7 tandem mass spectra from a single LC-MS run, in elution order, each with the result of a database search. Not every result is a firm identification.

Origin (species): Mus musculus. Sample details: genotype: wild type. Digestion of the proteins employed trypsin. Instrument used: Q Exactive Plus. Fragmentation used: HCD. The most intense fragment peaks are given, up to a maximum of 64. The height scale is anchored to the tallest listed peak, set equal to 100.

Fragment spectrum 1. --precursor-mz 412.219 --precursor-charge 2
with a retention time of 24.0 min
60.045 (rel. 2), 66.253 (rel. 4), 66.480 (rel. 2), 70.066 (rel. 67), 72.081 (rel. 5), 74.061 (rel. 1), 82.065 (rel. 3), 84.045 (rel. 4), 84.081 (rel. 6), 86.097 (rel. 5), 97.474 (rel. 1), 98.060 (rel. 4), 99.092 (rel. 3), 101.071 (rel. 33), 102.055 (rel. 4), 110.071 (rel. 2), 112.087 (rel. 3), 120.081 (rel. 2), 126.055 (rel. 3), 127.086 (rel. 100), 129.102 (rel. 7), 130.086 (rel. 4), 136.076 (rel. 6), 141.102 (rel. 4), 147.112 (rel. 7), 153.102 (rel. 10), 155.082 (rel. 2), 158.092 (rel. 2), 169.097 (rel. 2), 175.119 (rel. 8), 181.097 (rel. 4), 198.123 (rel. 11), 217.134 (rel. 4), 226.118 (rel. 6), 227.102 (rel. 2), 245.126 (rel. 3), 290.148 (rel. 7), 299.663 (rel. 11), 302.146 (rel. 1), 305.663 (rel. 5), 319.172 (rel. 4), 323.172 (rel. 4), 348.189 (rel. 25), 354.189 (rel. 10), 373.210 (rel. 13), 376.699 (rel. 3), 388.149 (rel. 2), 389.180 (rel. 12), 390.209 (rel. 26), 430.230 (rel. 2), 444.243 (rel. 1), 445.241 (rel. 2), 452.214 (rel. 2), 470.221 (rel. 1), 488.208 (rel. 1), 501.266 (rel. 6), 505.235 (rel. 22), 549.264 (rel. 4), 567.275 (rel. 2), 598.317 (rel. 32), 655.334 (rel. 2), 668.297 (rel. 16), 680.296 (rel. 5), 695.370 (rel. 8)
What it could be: unassigned
Measured neutral mass: 822.423 Da

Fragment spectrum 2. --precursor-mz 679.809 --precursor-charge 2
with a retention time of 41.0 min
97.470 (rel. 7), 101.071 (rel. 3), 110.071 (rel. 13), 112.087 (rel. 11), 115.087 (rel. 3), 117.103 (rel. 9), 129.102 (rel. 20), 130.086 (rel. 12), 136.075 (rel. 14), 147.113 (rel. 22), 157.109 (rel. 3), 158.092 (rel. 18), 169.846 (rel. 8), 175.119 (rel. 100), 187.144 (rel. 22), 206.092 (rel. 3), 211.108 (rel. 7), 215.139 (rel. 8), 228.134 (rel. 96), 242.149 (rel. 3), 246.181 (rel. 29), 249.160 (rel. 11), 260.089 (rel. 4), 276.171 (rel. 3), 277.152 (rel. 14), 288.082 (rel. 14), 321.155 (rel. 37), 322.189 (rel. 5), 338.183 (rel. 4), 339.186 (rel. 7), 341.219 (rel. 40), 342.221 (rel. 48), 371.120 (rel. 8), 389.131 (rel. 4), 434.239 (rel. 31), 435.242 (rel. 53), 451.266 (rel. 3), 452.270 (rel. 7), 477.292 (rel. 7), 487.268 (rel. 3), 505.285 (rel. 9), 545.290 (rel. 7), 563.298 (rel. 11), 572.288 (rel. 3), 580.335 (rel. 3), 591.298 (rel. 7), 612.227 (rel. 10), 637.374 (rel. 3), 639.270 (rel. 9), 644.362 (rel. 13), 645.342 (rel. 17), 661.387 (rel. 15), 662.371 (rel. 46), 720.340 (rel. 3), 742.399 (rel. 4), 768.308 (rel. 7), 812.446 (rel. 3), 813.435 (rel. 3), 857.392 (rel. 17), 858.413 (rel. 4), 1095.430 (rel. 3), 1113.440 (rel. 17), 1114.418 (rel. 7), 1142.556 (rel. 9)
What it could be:
- (+57.02)-DDTLHETEDVK (doubtful, 35%)
- DD(+57.02)TLHETEDVK (doubtful, 25%)
- D(+57.02)DTLHETEDVK (doubtful, 15%)
Positional isomers that this scan does not fully resolve.
Measured neutral mass: 1357.603 Da
What each peak is (top candidate):
110.071	H immonium
129.102	y1-H2O
130.086	y1-NH3
147.113	y1
246.181	y2
260.089	a2
288.082	b2
371.120	b3-H2O
389.131	b3
591.298	y5
639.270	b5
720.340	y6
768.308	b6
857.392	y7
1095.430	b9-H2O
1113.440	b9

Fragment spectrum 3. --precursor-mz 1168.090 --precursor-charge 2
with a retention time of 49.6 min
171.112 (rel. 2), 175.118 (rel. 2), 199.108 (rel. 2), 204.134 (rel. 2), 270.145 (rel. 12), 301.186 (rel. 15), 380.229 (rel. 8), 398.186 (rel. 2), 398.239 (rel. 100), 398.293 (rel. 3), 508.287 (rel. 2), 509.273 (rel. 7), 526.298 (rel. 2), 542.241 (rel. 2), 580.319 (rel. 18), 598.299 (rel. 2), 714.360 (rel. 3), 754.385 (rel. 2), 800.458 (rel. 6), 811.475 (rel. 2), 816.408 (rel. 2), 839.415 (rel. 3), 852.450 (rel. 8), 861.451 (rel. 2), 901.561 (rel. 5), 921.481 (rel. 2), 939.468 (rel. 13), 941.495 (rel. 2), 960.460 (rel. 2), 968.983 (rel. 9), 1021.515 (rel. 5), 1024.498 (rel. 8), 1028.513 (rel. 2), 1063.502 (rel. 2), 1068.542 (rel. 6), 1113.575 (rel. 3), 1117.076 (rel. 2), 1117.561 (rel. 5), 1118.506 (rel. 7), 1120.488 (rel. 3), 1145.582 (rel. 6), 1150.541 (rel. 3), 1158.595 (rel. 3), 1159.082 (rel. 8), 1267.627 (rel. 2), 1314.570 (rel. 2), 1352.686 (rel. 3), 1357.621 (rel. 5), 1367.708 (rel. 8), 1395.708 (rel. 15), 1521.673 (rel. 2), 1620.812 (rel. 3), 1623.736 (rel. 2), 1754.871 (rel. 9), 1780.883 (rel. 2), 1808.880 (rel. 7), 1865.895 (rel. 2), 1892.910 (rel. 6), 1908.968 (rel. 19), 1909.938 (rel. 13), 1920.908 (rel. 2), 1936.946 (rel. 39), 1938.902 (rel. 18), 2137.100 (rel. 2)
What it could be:
- TPPQRPPPQGGPGQPQGMQPPGK isolated at M+1 (confident, 99%)
PTMs: none
Matched intensity: 63%
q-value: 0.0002
Species: Mus musculus
Measured neutral mass: 2334.165 Da (M+1 peak)
What each peak is:
171.112	a2
199.108	b2
204.134	y2
301.186	y3
380.229	y4-H2O
398.239	y4
509.273	y5-NH3
526.298	y5
542.241	PQGMQ internal
580.319	b5
714.360	y7
839.415	b17(2+)
939.468	y9
960.460	b19-NH3(2+)
968.983	b19(2+)
1068.542	y21(2+)
1113.575	b11
1117.076	y22(2+)
1158.595	precursor-H2O(2+)
1159.082	precursor-NH3(2+)
1367.708	a14
1395.708	b14
1620.812	b16
1754.871	y18
1780.883	a18
1808.880	b18
1936.946	b19

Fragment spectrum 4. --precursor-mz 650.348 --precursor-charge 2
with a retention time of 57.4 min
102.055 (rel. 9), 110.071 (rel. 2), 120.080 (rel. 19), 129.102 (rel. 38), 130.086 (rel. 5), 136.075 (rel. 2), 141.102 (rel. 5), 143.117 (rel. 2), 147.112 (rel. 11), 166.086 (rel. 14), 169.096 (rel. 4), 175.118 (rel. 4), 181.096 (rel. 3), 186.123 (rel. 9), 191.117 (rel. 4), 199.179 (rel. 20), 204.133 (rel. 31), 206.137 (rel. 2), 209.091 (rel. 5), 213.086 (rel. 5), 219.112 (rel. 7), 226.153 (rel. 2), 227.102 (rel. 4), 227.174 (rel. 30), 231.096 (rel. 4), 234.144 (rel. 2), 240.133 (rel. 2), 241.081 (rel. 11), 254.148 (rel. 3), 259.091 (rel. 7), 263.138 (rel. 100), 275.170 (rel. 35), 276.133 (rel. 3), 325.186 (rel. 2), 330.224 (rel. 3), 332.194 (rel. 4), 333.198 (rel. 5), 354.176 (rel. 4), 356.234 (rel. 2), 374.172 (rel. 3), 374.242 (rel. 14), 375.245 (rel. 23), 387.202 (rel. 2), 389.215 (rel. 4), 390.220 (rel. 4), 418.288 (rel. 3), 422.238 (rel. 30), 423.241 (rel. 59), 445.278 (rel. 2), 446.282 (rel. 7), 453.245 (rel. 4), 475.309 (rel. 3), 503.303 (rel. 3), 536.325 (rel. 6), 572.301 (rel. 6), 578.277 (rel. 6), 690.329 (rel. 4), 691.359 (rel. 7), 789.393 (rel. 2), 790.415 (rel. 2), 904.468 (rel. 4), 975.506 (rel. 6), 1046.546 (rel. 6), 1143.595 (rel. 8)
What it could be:
- (+57.02)-VPAANVLSQESK (leaning, 75%)
Measured neutral mass: 1298.681 Da
What each peak is:
102.055	E immonium
129.102	a1
130.086	y1-NH3
147.112	y1
226.153	a2
234.144	y2
254.148	b2
325.186	b3
387.202	y7-NH3(2+)
572.301	y11(2+)
578.277	y5
691.359	y6
904.468	y8
975.506	y9
1046.546	y10
1143.595	y11

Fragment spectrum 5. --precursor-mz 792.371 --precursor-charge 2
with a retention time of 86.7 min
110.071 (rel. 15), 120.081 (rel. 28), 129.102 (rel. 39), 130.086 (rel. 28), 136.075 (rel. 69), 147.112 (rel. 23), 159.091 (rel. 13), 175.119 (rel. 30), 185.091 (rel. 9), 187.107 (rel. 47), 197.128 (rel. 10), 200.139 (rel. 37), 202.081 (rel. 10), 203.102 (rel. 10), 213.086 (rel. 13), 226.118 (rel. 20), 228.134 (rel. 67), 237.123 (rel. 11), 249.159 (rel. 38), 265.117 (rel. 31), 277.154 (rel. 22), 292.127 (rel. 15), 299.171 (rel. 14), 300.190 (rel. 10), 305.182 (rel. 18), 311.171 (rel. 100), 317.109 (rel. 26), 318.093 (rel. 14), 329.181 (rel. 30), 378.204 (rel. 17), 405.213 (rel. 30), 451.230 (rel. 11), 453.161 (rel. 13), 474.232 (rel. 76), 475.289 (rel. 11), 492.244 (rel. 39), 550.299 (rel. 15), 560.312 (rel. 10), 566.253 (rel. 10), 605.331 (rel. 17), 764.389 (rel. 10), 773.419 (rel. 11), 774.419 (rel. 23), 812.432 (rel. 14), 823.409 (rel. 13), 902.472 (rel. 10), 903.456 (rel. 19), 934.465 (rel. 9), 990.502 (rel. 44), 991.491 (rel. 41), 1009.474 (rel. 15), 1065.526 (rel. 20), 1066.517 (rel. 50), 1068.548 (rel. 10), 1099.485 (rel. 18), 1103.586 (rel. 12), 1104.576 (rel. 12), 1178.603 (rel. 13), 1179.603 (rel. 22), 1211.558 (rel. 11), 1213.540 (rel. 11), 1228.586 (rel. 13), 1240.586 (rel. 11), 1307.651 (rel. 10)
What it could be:
- SNDYIGGC(+57.02)Q(+0.98)LGISAK (leaning, 75%)
Measured neutral mass: 1582.727 Da
What each peak is:
129.102	y1-H2O
130.086	y1-NH3
136.075	Y immonium
147.112	y1
200.139	y2-H2O
202.081	b2
305.182	y3
317.109	b3
475.289	y5
934.465	y9
991.491	y10
1104.576	y11

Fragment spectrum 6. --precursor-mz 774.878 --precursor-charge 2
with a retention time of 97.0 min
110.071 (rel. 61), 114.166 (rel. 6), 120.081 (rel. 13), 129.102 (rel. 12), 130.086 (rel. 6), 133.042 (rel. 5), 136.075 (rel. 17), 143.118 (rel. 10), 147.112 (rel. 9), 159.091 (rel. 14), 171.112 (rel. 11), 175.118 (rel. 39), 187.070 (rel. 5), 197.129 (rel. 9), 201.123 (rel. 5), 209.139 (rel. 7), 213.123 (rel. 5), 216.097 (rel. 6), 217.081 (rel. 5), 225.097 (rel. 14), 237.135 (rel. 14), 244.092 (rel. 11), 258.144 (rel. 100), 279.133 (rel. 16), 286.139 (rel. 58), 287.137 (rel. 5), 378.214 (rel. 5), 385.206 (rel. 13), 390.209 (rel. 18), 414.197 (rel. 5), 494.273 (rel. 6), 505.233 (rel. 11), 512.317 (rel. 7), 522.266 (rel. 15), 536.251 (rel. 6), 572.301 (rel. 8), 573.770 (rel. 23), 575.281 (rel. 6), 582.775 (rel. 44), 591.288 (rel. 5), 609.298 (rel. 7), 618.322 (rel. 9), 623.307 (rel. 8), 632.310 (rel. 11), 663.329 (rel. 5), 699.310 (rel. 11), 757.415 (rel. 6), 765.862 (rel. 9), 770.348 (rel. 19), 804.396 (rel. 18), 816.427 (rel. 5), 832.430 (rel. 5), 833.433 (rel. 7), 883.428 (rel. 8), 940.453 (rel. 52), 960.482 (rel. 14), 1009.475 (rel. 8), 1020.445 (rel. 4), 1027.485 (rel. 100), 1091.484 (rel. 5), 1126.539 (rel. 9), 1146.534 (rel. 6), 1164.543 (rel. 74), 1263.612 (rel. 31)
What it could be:
- (+57.02)-DIVHSGLAYTMER (leaning, 70%)
Measured neutral mass: 1547.741 Da
What each peak is:
110.071	H immonium
136.075	Y immonium
143.118	GL-CO internal
171.112	GL internal
175.118	y1
209.139	VH-CO internal
225.097	HS internal
237.135	VH internal
258.144	a2
286.139	b2
287.137	y2-NH3
385.206	b3
390.209	b7(2+)
494.273	a4
522.266	b4
536.251	y4
573.770	y10-H2O(2+)
582.775	y10(2+)
591.288	b5-H2O
609.298	b5
632.310	y11(2+)
699.310	y5
770.348	y6
832.430	b8-H2O
883.428	y7
940.453	y8
1009.475	y9-H2O
1027.485	y9
1146.534	y10-H2O
1164.543	y10
1263.612	y11

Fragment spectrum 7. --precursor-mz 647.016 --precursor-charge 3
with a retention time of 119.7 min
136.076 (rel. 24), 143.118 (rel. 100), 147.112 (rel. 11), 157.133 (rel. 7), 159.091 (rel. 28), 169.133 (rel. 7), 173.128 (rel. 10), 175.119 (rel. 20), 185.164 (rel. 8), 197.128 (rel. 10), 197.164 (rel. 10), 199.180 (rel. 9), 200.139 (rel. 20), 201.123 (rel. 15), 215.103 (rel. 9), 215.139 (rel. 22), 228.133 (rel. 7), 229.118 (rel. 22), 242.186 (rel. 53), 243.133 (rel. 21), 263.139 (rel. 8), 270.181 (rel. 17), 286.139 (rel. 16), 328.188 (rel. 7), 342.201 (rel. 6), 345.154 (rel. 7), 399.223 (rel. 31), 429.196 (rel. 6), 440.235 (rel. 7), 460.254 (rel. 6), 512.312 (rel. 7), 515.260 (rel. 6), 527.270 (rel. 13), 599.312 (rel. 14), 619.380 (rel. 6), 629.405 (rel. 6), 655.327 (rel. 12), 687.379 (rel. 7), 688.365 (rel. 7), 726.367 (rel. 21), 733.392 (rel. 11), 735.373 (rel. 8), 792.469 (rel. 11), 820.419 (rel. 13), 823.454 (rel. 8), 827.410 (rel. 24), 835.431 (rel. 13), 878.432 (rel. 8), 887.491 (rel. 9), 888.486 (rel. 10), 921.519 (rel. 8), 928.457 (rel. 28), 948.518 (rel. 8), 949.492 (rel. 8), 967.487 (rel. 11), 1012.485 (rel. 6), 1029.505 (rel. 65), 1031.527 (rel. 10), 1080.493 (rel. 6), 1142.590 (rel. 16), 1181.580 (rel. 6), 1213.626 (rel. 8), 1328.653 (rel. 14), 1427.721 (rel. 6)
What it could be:
- (+57.02)-IVEIVDAITTTAQSHQR (leaning, 65%)
Measured neutral mass: 1938.026 Da
What each peak is:
143.118	a1
175.119	y1
197.128	IT-H2O internal
201.123	VE-CO internal
215.103	VD internal
215.139	IT internal
229.118	VE internal
242.186	a2
243.133	EI internal
270.181	b2
286.139	VDA internal
328.188	IVD internal
342.201	VEI internal
399.223	b3
440.235	y3
512.312	b4
515.260	y9(2+)
527.270	y4
655.327	y5
726.367	y6
827.410	y7
835.431	y15(2+)
928.457	y8
1012.485	y9-NH3
1029.505	y9
1142.590	y10
1213.626	y11
1328.653	y12
1427.721	y13